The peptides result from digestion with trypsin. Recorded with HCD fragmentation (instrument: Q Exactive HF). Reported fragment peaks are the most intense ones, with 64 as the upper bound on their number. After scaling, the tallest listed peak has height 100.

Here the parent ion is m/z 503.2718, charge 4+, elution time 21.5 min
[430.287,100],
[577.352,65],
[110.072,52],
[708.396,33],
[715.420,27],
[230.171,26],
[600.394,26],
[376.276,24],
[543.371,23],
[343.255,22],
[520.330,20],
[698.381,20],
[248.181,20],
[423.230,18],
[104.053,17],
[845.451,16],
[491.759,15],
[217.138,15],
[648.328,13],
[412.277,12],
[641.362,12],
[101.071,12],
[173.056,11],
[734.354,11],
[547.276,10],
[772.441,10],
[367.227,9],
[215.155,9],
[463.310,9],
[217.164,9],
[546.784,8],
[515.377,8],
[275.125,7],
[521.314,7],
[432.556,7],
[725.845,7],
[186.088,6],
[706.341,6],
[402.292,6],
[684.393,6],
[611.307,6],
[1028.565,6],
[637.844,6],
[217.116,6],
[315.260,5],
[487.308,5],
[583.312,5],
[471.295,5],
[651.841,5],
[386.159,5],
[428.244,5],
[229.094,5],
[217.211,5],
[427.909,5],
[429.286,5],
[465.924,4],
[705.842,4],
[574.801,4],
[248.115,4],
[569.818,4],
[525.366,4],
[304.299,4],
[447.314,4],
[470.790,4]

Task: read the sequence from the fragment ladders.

The precursor appears at m/z 503.2718 with charge 4+; its neutral mass is 2009.058 Da.

The y ions, taken from the C-terminus, build up from water plus a proton (19.018):
y1 376.276: +357.258 = K(+229.16)
y2 463.310: +87.034 = S
y3 520.330: +57.020 = G
y4 577.352: +57.022 = G
y5 708.396: +131.044 = M
y6 845.451: +137.055 = H
MH+ exceeds the last y ion by 1164.61, corresponding to an unresolved gap

The b-ion series, read from the N-terminus, with a start of 1.007 (one proton):
b1 343.255: +342.248 = L/I with the terminal +229.16
b2 430.287: +87.032 = S
b3 543.371: +113.084 = L/I
b4 600.394: +57.023 = G
b5 715.420: +115.026 = D
b6 772.441: +57.021 = G
b8 1028.565: +256.124 = perhaps Q + Q

From b 1028.565, y 845.451 and the neutral mass: 137.06 = H

Result: (tmt)-LSLGDG{256.124}HHMGGSK(tmt), incomplete where a mass is shown. Read L as L or I.

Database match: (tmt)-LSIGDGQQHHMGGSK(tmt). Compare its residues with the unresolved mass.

256.124: QQ, 256.117 by calculation
The peptide's calculated mass is 2009.052 Da.

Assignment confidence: very strong, 99%
Peak labels:
- y1 +K(tmt), 376.276
- y2 +S, 463.310
- y3 +G, 520.330
- y4 +G, 577.352
- y5 +M, 708.396
- y6 +H, 845.451
- y6++, 423.230
- y7++ +H, 491.759
- y10++ +GQQ, 648.328
- y10+++, 432.556
- y11++ +D, 705.842
- y12++ +G, 734.354
- b1 +(tmt)-L, 343.255
- b2 +S, 430.287
- b3 +I, 543.371
- b4 +G, 600.394
- b5 +D, 715.420
- b6 +G, 772.441
- b8 +QQ, 1028.565
- b9++ +H, 583.312
- b10++ +H, 651.841
- y8-H2O++, 546.784
- y8-NH3++, 547.276
- y9-NH3++, 611.307
- y12-NH3++, 725.845
- b2-H2O, 412.277
- b3-H2O, 525.366
- b9-NH3++, 574.801
- a1, 315.260
- a2, 402.292
- a3, 515.377
- GD internal, 173.056
- GQ internal, 186.088
- HH internal, 275.125
- imm(Q), 101.071
- imm(M), 104.053
- imm(H), 110.072
- tag ion, 230.171
- y11++ M+1, 706.341